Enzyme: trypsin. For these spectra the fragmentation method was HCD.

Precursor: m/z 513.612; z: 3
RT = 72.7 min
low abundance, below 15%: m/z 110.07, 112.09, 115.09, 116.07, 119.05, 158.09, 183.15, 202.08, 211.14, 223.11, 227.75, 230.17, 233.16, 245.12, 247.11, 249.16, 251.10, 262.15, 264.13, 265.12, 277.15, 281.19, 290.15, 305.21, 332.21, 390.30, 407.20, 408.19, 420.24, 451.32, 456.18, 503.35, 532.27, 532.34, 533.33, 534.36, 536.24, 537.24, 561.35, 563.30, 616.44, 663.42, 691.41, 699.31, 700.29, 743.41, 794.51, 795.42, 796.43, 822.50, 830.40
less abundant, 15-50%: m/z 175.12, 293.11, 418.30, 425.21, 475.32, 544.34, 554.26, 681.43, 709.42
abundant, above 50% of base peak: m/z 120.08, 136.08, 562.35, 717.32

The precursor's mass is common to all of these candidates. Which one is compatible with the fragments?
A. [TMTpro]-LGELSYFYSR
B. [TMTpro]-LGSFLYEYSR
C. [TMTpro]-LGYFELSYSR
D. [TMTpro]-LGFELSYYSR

[TMTpro]-LGSFLYEYSR, listed as B.

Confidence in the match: almost certain
Fragment matches: imm R-NH3 = 112.09, imm F = 120.08, imm Y = 136.08, y1-NH3 = 158.09, y1 = 175.12, int YS-CO = 223.11, y2-NH3 = 245.12, int LY-CO = 249.16, int YS = 251.10, y2 = 262.15, int YE-CO = 265.12, int LY = 277.15, int YE = 293.11, cleaved tag = 305.21, a1 = 390.30, y3-H2O = 407.20, y3-NH3 = 408.19, b1 = 418.30, y3 = 425.21, int YEY = 456.18, b2 = 475.32, a3 = 534.36, y4-H2O = 536.24, b3-H2O = 544.34, y4 = 554.26, b3 = 562.35, a4 = 681.43, b4-H2O = 691.41, y5-H2O = 699.31, y5-NH3 = 700.29, b4 = 709.42, y5 = 717.32, a5 = 794.51, b5 = 822.50, y6 = 830.40